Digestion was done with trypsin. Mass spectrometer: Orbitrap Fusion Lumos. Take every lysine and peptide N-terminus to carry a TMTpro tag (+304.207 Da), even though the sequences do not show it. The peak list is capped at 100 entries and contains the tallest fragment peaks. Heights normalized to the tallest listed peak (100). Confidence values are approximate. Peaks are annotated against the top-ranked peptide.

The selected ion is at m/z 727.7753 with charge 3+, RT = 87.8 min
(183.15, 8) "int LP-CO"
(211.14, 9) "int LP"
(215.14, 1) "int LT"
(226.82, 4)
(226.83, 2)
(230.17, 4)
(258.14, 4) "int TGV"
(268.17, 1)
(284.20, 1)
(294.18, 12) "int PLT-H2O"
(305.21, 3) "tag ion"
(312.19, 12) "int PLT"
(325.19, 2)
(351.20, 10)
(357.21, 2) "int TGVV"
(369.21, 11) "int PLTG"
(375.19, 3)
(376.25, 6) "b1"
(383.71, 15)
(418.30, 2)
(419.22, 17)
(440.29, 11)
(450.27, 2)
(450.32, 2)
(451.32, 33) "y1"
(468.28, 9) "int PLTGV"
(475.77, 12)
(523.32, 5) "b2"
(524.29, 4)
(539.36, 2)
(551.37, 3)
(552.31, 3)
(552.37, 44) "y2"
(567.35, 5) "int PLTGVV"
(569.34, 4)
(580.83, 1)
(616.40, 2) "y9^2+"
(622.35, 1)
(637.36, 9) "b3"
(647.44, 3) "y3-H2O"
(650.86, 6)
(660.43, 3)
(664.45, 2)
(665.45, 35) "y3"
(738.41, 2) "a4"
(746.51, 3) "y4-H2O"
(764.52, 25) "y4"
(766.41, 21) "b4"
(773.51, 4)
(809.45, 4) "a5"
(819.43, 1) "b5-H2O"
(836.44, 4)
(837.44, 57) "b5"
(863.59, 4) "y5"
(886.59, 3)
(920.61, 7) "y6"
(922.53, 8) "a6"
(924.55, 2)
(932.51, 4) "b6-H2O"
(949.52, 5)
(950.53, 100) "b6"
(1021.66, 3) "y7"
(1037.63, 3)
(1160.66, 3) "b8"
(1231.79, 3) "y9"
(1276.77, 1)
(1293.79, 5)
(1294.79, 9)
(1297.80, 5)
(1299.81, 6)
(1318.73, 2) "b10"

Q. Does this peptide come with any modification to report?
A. No modifications to list.

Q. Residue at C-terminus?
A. K (lysine).

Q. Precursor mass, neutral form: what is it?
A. Neutral mass = 3 × (m/z − 1.00728) = 2180.304 Da.

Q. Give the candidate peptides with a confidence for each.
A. AFNEALPLTGVVLTK
ID confidence: 99%
Another precursor seems to contribute: LLEIIPPSIR [z=2] - 569.34 = y5; 660.43 = b3; 773.51 = b4; 886.59 = b5; 924.55 = y8; 1037.63 = y9